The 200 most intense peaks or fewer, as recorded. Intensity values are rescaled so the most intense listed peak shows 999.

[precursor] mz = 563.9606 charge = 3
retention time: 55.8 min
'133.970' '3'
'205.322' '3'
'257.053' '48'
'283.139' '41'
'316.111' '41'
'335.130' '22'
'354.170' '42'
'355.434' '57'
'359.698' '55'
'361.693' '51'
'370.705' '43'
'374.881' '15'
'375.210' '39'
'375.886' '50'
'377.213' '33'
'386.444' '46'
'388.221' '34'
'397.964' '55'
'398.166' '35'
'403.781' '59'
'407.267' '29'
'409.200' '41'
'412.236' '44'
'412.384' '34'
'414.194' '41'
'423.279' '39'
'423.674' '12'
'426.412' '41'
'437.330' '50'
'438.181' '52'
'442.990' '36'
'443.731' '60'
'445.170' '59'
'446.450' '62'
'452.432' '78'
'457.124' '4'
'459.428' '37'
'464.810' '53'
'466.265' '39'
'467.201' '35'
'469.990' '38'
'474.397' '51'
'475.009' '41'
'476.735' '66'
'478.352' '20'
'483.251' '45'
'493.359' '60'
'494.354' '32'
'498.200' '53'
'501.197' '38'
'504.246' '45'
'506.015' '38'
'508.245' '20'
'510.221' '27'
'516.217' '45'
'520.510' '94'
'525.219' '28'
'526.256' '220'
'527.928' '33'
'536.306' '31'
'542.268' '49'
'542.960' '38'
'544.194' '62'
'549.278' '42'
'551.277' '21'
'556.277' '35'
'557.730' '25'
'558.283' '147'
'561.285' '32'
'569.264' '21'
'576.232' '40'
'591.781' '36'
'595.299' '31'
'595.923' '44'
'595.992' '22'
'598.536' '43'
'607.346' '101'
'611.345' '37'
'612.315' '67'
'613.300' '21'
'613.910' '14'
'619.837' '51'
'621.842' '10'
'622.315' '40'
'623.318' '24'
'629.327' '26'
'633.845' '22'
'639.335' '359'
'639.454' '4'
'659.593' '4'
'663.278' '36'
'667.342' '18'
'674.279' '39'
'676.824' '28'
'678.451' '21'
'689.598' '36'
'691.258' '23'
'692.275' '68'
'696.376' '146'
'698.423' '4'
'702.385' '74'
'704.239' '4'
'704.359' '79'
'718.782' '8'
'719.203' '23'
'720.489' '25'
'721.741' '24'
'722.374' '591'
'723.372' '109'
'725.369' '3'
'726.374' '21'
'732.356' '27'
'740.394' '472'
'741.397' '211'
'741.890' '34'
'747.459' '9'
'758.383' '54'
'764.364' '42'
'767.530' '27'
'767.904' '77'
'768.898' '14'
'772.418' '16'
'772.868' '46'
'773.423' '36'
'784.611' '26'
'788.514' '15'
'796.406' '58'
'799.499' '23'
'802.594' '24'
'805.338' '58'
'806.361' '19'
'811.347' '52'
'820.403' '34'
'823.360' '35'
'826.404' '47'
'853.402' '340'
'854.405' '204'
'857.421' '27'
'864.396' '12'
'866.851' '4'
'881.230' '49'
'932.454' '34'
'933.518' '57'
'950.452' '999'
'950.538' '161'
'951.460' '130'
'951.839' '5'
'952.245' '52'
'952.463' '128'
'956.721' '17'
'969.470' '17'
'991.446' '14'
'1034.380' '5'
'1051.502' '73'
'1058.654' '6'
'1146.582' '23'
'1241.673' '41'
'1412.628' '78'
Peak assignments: 407.267 is y3 +FLK, 536.306 is y4 +E, 607.346 is y5 +A, 722.374 is y6 +D, 361.693 is y6^2+, 853.402 is y7 +M, 950.452 is y8 +P, 1051.502 is y9 +T, 526.256 is b5, 639.335 is b6 +L, 740.394 is b7 +T, 370.705 is b7^2+, 542.268 is b10^2+ +PMD, 704.359 is y6-18, 932.454 is y8-18, 1146.582 is y10-18, 772.868 is y14-17^2+, 508.245 is b5-18, 622.315 is b6-17, 569.264 is b11-17^2+, 1412.628 is b13-18, 558.283 is p-17^3+, 283.139 is PGQ internal, 398.166 is PGQD internal, 623.318 is b6-17 M+1, 723.372 is y6 M+1, 741.397 is b7 M+1, 854.405 is y7 M+1, 951.460 is y8 M+1, 952.463 is y8 M+2
Assignment: KPGQDLTPMDAEFLK
P(correct): 0.90
PTMs: none
Error: +9.2 ppm
Matched intensity: 50%
Cleavages seen: 8 of 14
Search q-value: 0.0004
Observed mass: 1688.860 Da
Residues the ladder does not order: K1-D5, F13-K15

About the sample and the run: Enzyme used for proteolysis: trypsin. Instrument = timsTOF Pro.